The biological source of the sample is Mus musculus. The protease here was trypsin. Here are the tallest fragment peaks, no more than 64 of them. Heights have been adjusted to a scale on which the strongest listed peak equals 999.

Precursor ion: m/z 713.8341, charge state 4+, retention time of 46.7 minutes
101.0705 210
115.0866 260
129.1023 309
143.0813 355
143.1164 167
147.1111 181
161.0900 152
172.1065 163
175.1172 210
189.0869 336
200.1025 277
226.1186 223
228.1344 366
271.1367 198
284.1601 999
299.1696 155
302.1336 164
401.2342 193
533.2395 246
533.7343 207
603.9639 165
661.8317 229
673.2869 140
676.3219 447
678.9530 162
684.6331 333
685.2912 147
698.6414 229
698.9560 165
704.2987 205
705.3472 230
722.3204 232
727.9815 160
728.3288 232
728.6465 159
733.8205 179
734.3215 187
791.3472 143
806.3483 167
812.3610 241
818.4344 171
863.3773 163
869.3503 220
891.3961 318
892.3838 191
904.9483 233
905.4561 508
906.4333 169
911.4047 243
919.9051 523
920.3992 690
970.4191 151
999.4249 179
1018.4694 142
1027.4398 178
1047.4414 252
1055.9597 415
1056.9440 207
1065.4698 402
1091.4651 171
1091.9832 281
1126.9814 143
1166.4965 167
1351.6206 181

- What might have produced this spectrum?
  TSIVQAAAGGGTGGGSNN(deam)GKTPVC(cam)HQC(cam)HK (95%)

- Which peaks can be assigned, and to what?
  101.0705 is immonium Q, 115.0866 is int. AA-CO, 129.1023 is y1-H2O, 143.0813 is int. AA, 147.1111 is y1, 161.0900 is a2, 172.1065 is int. QA-CO, 189.0869 is b2, 200.1025 is int. QA, 271.1367 is int. QAA, 284.1601 is b3-H2O, 299.1696 is int. VQA, 401.2342 is b4, 533.2395 is y8^2, 676.3219 is y11^2, 685.2912 is y20^3, 704.2987 is y21^3, 727.9815 is y22^3, 733.8205 is y12^2, 734.3215 is y12^2 13C, 869.3503 is y6, 891.3961 is y16^2, 911.4047 is y17-NH3^2, 919.9051 is y17^2, 920.3992 is y17^2 13C, 970.4191 is y18^2, 1027.4398 is y20^2, 1047.4414 is y21-NH3^2, 1055.9597 is y21^2, 1065.4698 is y8, 1091.4651 is y22^2, 1126.9814 is y23^2, 1166.4965 is y9, 1351.6206 is y11

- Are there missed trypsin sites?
  The number of missed sites is 1: after K20.

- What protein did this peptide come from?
  PDZ and LIM domain protein 7 (Pdlim7, Q3TJD7), residues 259 to 287.

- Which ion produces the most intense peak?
  m/z 284.1601: b3-H2O, the first 3 residues (TSI), charge 1+ after loss of water.